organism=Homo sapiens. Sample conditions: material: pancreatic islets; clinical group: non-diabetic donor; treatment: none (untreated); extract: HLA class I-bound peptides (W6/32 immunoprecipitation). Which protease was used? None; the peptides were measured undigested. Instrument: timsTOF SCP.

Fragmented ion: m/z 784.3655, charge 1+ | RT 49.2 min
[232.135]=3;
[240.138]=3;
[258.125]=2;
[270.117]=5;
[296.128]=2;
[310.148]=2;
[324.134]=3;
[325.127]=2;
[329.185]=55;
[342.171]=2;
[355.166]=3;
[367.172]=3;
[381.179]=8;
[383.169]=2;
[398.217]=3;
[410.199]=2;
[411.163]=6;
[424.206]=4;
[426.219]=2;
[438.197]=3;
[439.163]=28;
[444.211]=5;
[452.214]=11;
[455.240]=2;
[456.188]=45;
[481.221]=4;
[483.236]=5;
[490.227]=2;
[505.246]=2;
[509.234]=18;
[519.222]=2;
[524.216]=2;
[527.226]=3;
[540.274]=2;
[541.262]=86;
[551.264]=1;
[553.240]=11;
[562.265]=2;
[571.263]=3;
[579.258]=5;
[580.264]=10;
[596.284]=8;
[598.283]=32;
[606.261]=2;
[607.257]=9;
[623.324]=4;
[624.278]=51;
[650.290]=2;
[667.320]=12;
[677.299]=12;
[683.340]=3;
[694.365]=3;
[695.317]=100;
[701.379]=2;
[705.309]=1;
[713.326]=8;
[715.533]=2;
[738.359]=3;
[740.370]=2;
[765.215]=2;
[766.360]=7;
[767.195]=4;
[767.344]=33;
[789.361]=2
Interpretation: WGPDPAAA (99%)
Modifications: none
Molecular formula: C36H49N9O11
Calculated monoisotopic mass: 783.3552 Da
Backbone bonds with an ion: 7 of 7
Observed mass: 783.358 Da
Matched peaks: {"y(4)": 329.19, "y(5)": 444.21, "y(6)": 541.26, "y(7)": 598.28, "b(4)": 456.19, "b(5)": 553.24, "b(6)": 624.28, "b(7)": 695.32, "b(6)-H2O": 606.26, "b(7)-H2O": 677.30, "a(6)": 596.28, "a(7)": 667.32, "p-H2O": 766.36, "p-NH3": 767.34, "int. PAA": 240.14, "int. DPAA": 355.17, "int. PDPA": 381.18, "int. PDPAA": 452.21}